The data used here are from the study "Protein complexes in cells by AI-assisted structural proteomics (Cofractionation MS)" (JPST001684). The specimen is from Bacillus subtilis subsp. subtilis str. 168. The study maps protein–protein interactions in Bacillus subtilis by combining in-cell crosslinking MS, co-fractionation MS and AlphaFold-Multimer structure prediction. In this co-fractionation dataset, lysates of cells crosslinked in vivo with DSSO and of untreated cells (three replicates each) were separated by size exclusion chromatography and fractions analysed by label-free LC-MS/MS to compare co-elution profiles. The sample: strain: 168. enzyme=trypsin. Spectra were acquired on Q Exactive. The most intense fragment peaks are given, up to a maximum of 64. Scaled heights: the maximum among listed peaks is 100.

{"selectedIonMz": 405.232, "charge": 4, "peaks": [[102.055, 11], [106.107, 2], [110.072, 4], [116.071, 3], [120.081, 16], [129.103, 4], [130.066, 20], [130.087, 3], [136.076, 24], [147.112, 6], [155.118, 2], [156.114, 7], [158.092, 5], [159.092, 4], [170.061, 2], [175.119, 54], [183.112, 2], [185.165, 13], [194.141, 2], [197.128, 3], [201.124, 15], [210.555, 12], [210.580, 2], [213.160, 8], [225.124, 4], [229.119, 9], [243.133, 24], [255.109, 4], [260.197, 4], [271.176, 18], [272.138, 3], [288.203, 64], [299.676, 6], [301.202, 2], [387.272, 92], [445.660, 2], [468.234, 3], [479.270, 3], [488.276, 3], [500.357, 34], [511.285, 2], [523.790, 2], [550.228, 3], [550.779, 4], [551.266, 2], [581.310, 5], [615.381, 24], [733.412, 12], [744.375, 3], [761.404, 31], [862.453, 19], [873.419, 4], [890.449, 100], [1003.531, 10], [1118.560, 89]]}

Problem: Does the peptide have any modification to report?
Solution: The answer is no.

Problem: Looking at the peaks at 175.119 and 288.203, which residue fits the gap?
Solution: The match is leucine or isoleucine (L/I): gap 113.084, residue mass 113.084.

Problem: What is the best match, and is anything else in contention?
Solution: RRGDLYELDIVLR
Confidence in the match: high, 99%

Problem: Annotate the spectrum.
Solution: [(890.449, "b7"), (387.272, "y3"), (1118.560, "b9"), (288.203, "y2"), (175.119, "y1"), (500.357, "y4"), (761.404, "b6"), (136.076, "imm Y"), (243.133, "b4^2+"), (615.381, "y5"), (862.453, "a7"), (271.176, "y2-17"), (201.124, "DL-28 internal"), (185.165, "IV-28 internal"), (733.412, "a6"), (102.055, "imm E"), (1003.531, "b8"), (229.119, "DL internal"), (213.160, "IV internal"), (299.676, "b5^2+"), (158.092, "y1-17"), (581.310, "b5-17"), (873.419, "b7-17"), (550.779, "b9-18^2+"), (744.375, "b6-17"), (468.234, "b4-17"), (194.141, "y3^2+"), (551.266, "b9-17^2+")]